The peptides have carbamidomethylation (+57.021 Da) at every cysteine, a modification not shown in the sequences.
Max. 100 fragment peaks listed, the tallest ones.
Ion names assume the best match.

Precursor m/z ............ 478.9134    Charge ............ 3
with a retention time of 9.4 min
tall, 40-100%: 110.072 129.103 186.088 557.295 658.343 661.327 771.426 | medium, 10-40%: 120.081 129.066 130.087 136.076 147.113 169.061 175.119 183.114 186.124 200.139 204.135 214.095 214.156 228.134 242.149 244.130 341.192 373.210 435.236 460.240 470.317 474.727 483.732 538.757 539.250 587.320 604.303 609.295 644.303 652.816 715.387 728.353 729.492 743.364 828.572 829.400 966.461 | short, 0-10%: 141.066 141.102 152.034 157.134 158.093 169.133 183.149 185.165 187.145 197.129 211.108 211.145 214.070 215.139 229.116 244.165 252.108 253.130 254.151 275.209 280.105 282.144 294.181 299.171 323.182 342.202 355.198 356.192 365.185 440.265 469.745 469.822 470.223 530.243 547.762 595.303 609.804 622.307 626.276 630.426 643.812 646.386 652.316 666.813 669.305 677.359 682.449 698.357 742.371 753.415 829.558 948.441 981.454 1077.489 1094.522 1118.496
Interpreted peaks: 147.113 -> y1, 204.135 -> y2, 341.192 -> y3, 440.265 -> y4, 728.353 -> y6, 829.400 -> y7, 966.461 -> y8, 483.732 -> y8^2, 547.762 -> y9^2, 604.303 -> y10^2, 661.327 -> y11^2, 228.134 -> b2, 129.103 -> y1-H2O, 130.087 -> y1-NH3, 186.124 -> y2-H2O, 323.182 -> y3-H2O, 948.441 -> y8-H2O, 474.727 -> y8-H2O^2, 1077.489 -> y9-NH3, 538.757 -> y9-H2O^2, 595.303 -> y10-H2O^2, 652.316 -> y11-H2O^2, 652.816 -> y11-NH3^2, 211.108 -> b2-NH3, 200.139 -> a2, 356.192 -> NLQ internal, 110.072 -> imm(H)
Proposed peptides:
1) INLQHTCQVHGK (prob. 0.99)
Formula: C60H99N21O18S | Theoretical neutral mass: 1433.7198 Da | Mass error: -1.0 ppm | Share of listed intensity explained: 40% | Bonds covered: 10 of 11 | Neutral mass: 1433.718 Da

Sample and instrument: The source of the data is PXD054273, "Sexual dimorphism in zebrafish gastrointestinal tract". Organism of origin: Danio rerio. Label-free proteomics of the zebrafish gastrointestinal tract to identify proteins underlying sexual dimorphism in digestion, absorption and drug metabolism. Conditions of this sample: material: gastrointestinal tract. Proteins were subjected to digestion with trypsin. Spectra were acquired by HCD fragmentation; the instrument was Q Exactive HF.